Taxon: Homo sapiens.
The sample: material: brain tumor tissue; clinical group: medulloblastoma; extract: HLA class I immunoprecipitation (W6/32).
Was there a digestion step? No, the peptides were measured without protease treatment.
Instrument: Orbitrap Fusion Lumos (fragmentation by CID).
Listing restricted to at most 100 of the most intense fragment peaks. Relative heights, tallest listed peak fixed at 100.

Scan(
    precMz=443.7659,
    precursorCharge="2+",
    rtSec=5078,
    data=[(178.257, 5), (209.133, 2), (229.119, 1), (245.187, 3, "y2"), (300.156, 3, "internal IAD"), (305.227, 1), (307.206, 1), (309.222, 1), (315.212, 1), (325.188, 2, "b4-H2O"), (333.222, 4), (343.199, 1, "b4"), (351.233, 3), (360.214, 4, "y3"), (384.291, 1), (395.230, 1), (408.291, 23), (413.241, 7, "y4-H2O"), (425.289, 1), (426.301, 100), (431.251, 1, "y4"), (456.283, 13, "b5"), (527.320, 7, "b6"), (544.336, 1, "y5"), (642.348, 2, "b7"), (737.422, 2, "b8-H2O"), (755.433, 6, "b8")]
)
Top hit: ALSAIADLL
Conf.: strong, 90%
Also possible: TLQLALDL, very weak, 5%
The fragments do not clearly separate these candidates.
Mods: none | Calculated monoisotopic mass: 885.5171 Da | Matched intensity: 27% | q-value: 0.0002 | From protein: Catenin delta-1 (CTNND1, O60716)